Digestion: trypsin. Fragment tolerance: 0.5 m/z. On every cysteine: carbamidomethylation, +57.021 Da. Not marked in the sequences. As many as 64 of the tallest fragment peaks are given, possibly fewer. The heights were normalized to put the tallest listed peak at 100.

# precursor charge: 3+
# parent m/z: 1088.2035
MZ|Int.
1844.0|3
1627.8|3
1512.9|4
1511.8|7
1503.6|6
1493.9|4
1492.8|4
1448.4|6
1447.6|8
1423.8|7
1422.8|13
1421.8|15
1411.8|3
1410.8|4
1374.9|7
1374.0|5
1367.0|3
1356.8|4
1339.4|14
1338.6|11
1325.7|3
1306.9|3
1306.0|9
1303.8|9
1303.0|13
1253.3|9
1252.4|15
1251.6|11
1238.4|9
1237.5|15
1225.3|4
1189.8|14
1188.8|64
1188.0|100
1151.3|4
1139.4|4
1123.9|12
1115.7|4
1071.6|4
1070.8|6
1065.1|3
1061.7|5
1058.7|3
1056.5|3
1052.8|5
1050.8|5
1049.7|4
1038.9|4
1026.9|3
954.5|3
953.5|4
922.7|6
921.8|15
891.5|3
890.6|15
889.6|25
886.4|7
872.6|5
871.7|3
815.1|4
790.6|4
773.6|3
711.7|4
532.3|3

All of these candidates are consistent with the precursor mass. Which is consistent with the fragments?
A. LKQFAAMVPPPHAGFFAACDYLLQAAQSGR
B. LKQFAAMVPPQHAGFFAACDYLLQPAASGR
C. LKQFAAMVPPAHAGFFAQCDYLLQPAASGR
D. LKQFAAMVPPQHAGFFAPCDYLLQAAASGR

D
Matches among the b and y ions: 9 for A, 17 for B, 11 for C and 21 for D.

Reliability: secure, 99%
Identified fragments:
m/z 532.3: y6
m/z 773.6: y8
m/z 790.6: b7
m/z 872.6: b8-NH3
m/z 889.6: b8
m/z 890.6: b8 iso1
m/z 921.8: b17++
m/z 1026.9: y19++
m/z 1049.7: y10
m/z 1139.4: y21++
m/z 1188.0: y22++
m/z 1237.5: y23++
m/z 1303.0: y24++
m/z 1338.6: y25++
m/z 1374.0: y26++
m/z 1421.8: y13
m/z 1422.8: y13 iso1
m/z 1447.6: y27++
m/z 1492.8: y14
m/z 1493.9: y14 iso1
m/z 1844.0: y17